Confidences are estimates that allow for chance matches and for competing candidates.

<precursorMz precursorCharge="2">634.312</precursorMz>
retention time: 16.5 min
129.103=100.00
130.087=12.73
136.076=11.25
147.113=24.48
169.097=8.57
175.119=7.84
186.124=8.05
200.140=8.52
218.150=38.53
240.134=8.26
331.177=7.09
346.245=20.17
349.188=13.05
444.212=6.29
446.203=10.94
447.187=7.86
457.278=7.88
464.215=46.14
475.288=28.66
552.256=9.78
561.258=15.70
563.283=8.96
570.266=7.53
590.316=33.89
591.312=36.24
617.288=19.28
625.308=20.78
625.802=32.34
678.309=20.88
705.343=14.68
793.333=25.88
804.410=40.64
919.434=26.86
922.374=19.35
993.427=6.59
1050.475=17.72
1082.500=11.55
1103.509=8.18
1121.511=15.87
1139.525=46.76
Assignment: KGYN[Deamidated]VN[Deamidated]DEKAK (prob. 0.99)
Mods: deamidation on N4 and deamidation on N6 | Elemental formula: C54H86N14O21 | Theoretical neutral mass: 1266.6092 Da | Bonds covered: 10 of 10 | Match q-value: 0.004 | Protein: Brain acid soluble protein 1 (BASP1, P80723) | Organism: Homo sapiens | Observed mass: 1266.609 Da
Interpreted peaks: 129.103 y1-H2O, 1139.525 y10, 464.215 b4, 804.410 y7, 218.150 y2, 590.316 y5, 625.802 parent-NH3 2+, 475.288 y4, 919.434 y8, 793.333 b7, 147.113 y1, 678.309 b6, 625.308 parent-H2O 2+, 346.245 y3, 922.374 b8, 1050.475 b9, 1121.511 b10, 561.258 b10 2+, 705.343 y6, 349.188 b3, 130.087 y1-NH3, 1082.500 y9, 136.076 imm Y, 446.203 b4-H2O, 552.256 b10-H2O 2+, 563.283 b5, 169.097 b2-NH3, 200.140 y2-H2O, 1103.509 b10-H2O, 186.124 b2, 457.278 y4-H2O, 447.187 b4-NH3, 570.266 y10 2+, 331.177 b3-H2O, 444.212 internal DEKA

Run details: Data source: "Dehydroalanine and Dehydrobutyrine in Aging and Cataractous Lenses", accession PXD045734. The sample analysed here came from Homo sapiens. Experimental condition: material: lens fiber cells; extract: urea-insoluble fraction. Digestion of the proteins employed trypsin. MS instrument: Q Exactive | fragmentation: HCD.